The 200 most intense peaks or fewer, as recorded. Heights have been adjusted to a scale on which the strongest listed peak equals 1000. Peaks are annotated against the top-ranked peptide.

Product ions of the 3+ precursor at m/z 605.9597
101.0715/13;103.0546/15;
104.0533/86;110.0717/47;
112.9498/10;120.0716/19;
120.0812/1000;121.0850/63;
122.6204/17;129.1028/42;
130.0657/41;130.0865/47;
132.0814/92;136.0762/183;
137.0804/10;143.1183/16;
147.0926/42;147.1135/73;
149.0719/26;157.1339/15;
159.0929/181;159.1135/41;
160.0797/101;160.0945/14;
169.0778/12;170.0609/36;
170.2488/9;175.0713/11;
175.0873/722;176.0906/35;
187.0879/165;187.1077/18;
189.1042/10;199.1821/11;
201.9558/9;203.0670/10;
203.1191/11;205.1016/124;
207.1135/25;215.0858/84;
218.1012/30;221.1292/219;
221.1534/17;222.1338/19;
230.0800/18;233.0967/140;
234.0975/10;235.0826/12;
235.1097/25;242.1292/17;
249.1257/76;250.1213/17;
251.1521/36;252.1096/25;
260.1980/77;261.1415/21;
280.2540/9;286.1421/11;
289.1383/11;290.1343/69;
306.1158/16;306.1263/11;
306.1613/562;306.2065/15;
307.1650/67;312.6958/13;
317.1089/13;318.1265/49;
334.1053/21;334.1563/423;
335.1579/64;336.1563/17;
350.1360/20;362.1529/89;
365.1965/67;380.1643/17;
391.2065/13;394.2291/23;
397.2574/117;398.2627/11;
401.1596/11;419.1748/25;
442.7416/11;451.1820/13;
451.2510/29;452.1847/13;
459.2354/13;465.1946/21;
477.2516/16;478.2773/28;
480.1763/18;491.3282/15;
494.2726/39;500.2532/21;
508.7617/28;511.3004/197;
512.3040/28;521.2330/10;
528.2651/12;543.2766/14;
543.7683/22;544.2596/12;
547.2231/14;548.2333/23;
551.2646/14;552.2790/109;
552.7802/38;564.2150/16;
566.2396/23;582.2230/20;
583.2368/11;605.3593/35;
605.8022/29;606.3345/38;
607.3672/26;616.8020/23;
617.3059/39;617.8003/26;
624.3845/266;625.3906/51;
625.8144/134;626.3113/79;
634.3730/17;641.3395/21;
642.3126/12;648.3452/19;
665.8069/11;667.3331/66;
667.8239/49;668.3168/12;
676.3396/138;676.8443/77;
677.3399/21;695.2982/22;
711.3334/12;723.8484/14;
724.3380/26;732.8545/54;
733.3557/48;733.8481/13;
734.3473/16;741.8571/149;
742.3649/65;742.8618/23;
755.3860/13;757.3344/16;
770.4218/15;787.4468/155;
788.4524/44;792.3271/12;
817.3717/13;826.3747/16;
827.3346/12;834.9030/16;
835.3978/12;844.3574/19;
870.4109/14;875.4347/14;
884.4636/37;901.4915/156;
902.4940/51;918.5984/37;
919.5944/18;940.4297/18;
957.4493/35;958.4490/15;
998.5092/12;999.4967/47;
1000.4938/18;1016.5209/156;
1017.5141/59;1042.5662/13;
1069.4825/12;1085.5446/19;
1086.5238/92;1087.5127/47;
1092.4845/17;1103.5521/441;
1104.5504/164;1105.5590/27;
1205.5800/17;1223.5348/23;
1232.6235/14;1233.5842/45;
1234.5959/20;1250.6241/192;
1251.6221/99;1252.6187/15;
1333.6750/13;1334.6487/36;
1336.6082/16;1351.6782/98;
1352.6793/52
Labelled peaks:
104.05,M immonium
110.07,H immonium
120.08,F immonium
121.09,F immonium+i
129.10,y1-H2O
130.09,y1-NH3
136.08,Y immonium
137.08,Y immonium+i
147.11,y1
159.09,W immonium
160.09,W immonium+i
175.07,internal-SD-CO
203.07,internal-SD
205.10,internal-MT-CO
207.11,internal-FS-CO
215.09,internal-MT-H2O
221.13,internal-TF-CO
222.13,internal-TF-CO+i
230.08,internal-DN
233.10,internal-MT
234.10,internal-MT+i
235.11,internal-FS
249.13,internal-TF
251.15,internal-HL
252.11,internal-NH
260.20,y2
290.13,internal-WM-CO
306.16,a2
307.17,a2+i
312.70,y5^2
317.11,internal-SDN
318.13,internal-WM
334.16,b2
335.16,b2+i
336.16,internal-TFS
350.14,internal-FSD
362.15,internal-MTF-H2O
365.20,internal-LNH
380.16,internal-MTF
394.23,y6^2
397.26,y3
398.26,y3+i
419.17,internal-WMT
442.74,y7-NH3^2
451.18,internal-TFSD
451.25,y7^2
465.19,b3
478.28,internal-LNHL
480.18,internal-SDNY
494.27,y4-NH3
500.25,y8-NH3^2
508.76,y8^2
511.30,y4
512.30,y4+i
543.28,y9-H2O^2
543.77,y9-NH3^2
548.23,b4-H2O
552.28,y9^2
552.78,y9^2+i
566.24,b4
616.80,y10-H2O^2
617.31,y10-NH3^2
624.38,y5
625.39,y5+i
625.81,y10^2
626.31,y10^2+i
667.33,y11-H2O^2
667.82,y11-NH3^2
676.34,y11^2
676.84,y11^2+i
677.34,y11^2+2i
695.30,b5-H2O
732.85,y12-H2O^2
733.36,y12-H2O^2+i
741.86,y12^2
742.36,y12^2+i
742.86,y12^2+2i
770.42,y6-NH3
787.45,y6
788.45,y6+i
826.37,b13-H2O^2
834.90,y13^2
835.40,y13^2+i
884.46,y7-NH3
901.49,y7
902.49,y7+i
998.51,y8-H2O
999.50,y8-NH3
1000.49,y8-NH3+i
1016.52,y8
1085.54,y9-H2O
1086.52,y9-NH3
1103.55,y9
1104.55,y9+i
1105.56,y9+2i
1232.62,y10-H2O
1233.58,y10-NH3
1234.60,y10-NH3+i
1250.62,y10
1251.62,y10+i
1252.62,y10+2i
1334.65,y11-NH3
1351.68,y11
1352.68,y11+i
Candidate peptides:
* FWMTFSDNYLNHLK: 0.99
PTMs: none
Calculated monoisotopic mass: 1814.8450 Da
Precursor mass error: +6.7 ppm
Matched intensity: 76%
Backbone bonds with an ion: 13 of 13
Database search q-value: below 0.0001
Organism: Nitratidesulfovibrio vulgaris
Observed mass: 1814.857 Da
Residues the ladder does not order: none

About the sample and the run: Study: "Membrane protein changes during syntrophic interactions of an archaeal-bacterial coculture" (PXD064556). The study covers Nitratidesulfovibrio vulgaris str. Hildenborough and Methanococcus maripaludis S2. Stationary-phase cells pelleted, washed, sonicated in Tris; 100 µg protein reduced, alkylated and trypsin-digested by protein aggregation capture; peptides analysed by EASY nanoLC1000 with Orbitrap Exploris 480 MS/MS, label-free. Conditions of this sample: material: whole cells; medium: CCMA medium, anaerobic, 37 °C; time: stationary phase. Digestion: trypsin. The mass spectrometer used was Orbitrap Exploris 480, with HCD as the fragmentation method.